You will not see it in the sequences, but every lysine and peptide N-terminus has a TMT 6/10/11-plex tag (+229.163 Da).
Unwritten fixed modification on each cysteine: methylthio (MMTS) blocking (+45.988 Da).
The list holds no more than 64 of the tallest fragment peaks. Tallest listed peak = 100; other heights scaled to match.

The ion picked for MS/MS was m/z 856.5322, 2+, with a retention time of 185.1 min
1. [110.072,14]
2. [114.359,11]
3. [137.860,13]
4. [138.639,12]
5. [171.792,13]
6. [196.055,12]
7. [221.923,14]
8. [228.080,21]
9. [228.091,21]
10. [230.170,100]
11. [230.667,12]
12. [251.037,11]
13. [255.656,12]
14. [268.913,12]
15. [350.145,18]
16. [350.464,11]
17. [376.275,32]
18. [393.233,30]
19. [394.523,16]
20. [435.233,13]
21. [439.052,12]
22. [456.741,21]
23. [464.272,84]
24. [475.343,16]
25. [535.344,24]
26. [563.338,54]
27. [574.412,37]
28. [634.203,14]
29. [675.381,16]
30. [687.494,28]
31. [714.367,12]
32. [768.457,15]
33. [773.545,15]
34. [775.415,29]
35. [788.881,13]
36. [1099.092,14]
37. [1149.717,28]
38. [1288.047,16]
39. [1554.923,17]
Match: YAVPDHILVVK
Confidence: high, 99%
PTMs: only the fixed ones | Molecular formula: C76[13C]8H136N16[15N]2O19 | Monoisotopic mass: 1711.0438 Da | Share of listed intensity explained: 62% | Species: Oryctolagus cuniculus
Fragment assignments: immonium H = 110.07; cleaved tag = 230.17; internal PDH = 350.15; y1 = 376.28; b1 = 393.23; b6++ = 456.74; b2 = 464.27; y2 = 475.34; a3 = 535.34; b3 = 563.34; y3 = 574.41; internal PDHILV = 675.38; y4 = 687.49; b5 = 775.42; y8 = 1149.72

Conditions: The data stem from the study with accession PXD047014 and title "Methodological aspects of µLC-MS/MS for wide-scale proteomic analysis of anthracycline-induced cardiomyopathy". Derived from Oryctolagus cuniculus. LV myocardium lysed in SDC/urea, TCEP/MMTS, acetone precipitation, Lys-C/trypsin digestion, TMT 10-plex labelling and pooling, high-pH reversed-phase fractionation, microflow (HALO C18, 1 mm) or nanoflow LC on Q Exactive Plus, positive mode MS2. Conditions of this sample: strain: New Zealand White; material: left ventricular myocardium; tmt channels: daunorubicin-treated and saline control, 3 animals each. Protein digestion was performed with trypsin. Peptide fragmentation: HCD.